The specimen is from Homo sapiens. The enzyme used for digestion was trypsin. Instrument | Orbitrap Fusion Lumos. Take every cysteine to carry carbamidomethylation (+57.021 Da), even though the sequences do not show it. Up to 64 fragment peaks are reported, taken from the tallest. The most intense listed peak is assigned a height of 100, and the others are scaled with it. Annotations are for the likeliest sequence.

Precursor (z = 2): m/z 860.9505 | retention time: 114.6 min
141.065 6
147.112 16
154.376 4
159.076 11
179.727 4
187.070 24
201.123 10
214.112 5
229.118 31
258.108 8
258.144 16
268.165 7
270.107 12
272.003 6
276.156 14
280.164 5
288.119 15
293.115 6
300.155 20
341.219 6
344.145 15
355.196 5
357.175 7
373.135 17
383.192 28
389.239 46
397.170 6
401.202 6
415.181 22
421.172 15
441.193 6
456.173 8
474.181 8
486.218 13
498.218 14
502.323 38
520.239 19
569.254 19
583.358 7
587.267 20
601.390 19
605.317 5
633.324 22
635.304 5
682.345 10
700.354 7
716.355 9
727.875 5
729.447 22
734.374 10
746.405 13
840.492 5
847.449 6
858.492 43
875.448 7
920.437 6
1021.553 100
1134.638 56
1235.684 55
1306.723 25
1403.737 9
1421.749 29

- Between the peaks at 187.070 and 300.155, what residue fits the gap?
  Peak-to-peak difference 113.085; matches leucine or isoleucine (L/I), residue mass 113.084.

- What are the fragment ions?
  147.11 -> y1 +K; 276.16 -> y2 +E; 389.24 -> y3 +L; 502.32 -> y4 +I; 601.39 -> y5 +V; 729.45 -> y6 +Q; 858.49 -> y7 +E; 1021.55 -> y8 +Y; 1134.64 -> y9 +L; 1235.68 -> y10 +T; 1306.72 -> y11 +A; 1421.75 -> y12 +D; 187.07 -> b2 +AD; 300.16 -> b3 +I; 415.18 -> b4 +D; 486.22 -> b5 +A; 587.27 -> b6 +T; 700.35 -> b7 +L; 258.14 -> y2-H2O; 1403.74 -> y12-H2O; 397.17 -> b4-H2O; 569.25 -> b6-H2O; 682.35 -> b7-H2O; 159.08 -> a2; 201.12 -> internal-DI-CO; 229.12 -> internal-DI; 258.11 -> internal-EQ; 270.11 -> internal-DAT-H2O; 288.12 -> internal-DAT; 293.12 -> internal-YE; 341.22 -> internal-QVI; 344.15 -> internal-DID; 357.18 -> internal-EQV; 401.20 -> internal-IDAT; 421.17 -> internal-YEQ; 520.24 -> internal-YEQV

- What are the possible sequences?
  1. ADIDATLYEQVILEK (confidence 99%)

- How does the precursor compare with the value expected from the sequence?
  m/z calculated: 860.9538. Resulting error: -3.9 ppm.

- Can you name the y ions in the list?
  y1, y2, y3, y4, y5, y6, y7, y8, y9, y10, y11 and y12.

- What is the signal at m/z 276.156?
  Peak at m/z 276.156, assigned y2: the last 2 residues (EK), charge 1+.

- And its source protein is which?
  Anoctamin-10 (ANO10, Q9NW15), residues 472 to 486.